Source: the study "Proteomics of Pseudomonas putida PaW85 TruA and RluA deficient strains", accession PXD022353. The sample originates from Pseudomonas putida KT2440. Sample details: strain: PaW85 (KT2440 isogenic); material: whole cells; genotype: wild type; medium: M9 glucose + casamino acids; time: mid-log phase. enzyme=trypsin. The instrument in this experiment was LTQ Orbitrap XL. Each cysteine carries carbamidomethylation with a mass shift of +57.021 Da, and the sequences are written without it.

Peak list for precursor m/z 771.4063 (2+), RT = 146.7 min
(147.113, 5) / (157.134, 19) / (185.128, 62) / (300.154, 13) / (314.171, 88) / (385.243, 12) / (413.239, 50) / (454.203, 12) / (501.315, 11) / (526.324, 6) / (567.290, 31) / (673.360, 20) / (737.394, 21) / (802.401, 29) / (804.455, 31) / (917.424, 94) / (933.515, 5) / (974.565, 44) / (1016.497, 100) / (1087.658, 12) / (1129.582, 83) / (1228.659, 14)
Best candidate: LAEVLVDEGDNVIR
Certainty: 90%
Modifications: none
Molecular formula: C66H112N18O24
Mass error: -7.5 ppm
Cleavages seen: 8 of 13
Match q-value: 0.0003
Taxon: Pseudomonas putida
Precursor neutral mass: 1540.798 Da
Residues whose order the peaks leave open: L1-A2, G9-D10, N11-R14
Peak identities: y_4 501.32, y_6 673.36, y_7 802.40, y_8 917.42, y_9 1016.50, y_10 1129.58, y_11 1228.66, b_2 185.13, b_3 314.17, b_4 413.24, b_5 526.32, a_2 157.13, a_4 385.24, internal AEV 300.15